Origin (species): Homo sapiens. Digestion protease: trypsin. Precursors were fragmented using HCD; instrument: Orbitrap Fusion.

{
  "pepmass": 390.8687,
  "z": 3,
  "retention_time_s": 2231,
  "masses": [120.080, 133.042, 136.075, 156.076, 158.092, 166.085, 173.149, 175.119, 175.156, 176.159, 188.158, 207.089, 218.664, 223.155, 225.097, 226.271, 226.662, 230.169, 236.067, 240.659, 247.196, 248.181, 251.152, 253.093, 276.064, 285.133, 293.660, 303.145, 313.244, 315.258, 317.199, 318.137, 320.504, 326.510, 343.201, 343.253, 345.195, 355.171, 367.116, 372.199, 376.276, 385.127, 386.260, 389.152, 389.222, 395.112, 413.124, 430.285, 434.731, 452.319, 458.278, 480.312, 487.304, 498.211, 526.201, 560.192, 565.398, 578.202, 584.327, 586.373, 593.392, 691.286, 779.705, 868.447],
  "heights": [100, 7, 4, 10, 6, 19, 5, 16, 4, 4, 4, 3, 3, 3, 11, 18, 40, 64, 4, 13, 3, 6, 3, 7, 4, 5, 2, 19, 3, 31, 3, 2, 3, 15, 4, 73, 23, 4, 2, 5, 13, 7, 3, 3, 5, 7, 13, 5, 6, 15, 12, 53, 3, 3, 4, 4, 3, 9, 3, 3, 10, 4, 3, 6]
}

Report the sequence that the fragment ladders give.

The precursor's neutral mass is 1169.584 Da, given m/z 390.8687 and charge 3+.

y ladder as read from the C-terminus, with water plus a proton (19.018) as the base:
y1 166.085: +147.067 = F
y2 303.145: +137.060 = H
y4 578.202: +275.057 = a gap (could be C(+57.02) + D, in either order)
y5 691.286: +113.084 = L/I
How far from the last y ion to MH+? 479.31 = a gap (could be H + L/I, after taking off the terminal +229.16, in either order)

b series | from N-terminus | start H+ (1.007):
b1 343.253: +342.246 = L/I with the terminal +229.16
b2 480.312: +137.059 = H
b3 593.392: +113.080 = L/I
b5 868.447: +275.055 = a gap (could be C(+57.02) + D, in either order)
What remains between the final b ion and the whole peptide (MH+, less water)? 284.13 = a gap (could be F + H, in either order)

Partial sequence: (tmt)-LHL{275.055}HF. Leu and Ile weigh the same, so both are written L.

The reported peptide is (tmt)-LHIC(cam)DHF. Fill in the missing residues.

275.055: C(cam)D, 275.058 by calculation
Its calculated mass is 1169.585 Da, and the precursor gives 1169.584.

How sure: fairly confident, 90%
Identified fragments: {"imm(F)": 120.080, "imm(C(cam))": 133.042, "y1": 166.085, "internal HI-CO": 223.155, "internal DH-CO": 225.097, "cleaved tag": 230.169, "b2 2+": 240.659, "internal HI": 251.152, "internal DH": 253.093, "internal C(cam)D": 276.064, "y2-H2O": 285.133, "y2": 303.145, "a1": 315.258, "b1": 343.253, "internal C(cam)DH": 413.124, "b5 2+": 434.731, "a2": 452.319, "b2": 480.312, "y4-H2O": 560.192, "a3": 565.398, "y4": 578.202, "b3": 593.392, "y5": 691.286, "b5": 868.447}